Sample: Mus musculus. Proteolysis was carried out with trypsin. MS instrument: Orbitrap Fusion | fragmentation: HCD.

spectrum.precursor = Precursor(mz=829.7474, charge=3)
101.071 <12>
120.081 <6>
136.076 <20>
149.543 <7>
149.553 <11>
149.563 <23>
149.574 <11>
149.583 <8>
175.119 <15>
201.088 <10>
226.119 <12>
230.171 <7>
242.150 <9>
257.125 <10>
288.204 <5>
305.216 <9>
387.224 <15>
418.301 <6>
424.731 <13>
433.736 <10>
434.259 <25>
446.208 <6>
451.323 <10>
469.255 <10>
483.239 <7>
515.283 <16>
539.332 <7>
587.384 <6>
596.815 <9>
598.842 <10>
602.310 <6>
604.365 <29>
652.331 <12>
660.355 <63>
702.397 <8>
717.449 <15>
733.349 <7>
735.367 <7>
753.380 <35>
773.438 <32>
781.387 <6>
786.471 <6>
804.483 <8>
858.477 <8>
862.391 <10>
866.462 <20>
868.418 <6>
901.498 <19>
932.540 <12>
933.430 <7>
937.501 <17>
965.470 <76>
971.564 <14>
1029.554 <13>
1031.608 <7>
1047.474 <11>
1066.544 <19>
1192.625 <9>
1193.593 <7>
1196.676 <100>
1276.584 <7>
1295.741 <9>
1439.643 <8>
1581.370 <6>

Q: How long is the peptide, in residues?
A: Residue count: 19.

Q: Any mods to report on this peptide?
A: Yes, the following: a TMTpro tag on the N-terminus.

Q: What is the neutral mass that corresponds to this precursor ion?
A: Mass (neutral) 2486.220 Da, computed as (m/z − 1.00728) × 3.

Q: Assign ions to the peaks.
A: 175.119 y1 +R, 781.387 y6, 868.418 y7 +S, 965.470 y8 +P, 483.239 y8^2, 1193.593 y10 +DI, 652.331 b3 +(+304.21)-TMD, 753.380 b4 +T, 866.462 b5 +L, 937.501 b6 +A, 1066.544 b7 +E, 735.367 b4-18, 101.071 imm(Q), 136.076 imm(Y), 305.216 cleaved tag

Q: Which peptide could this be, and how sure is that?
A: (+304.21)-TMDTLAEVEDIPSSQDLYR
Probability correct: 0.99
Lower-ranked matches: none

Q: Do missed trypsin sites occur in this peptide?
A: No missed sites.

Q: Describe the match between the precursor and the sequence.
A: Calculation gives m/z 829.7463, hence an error of +1.3 ppm.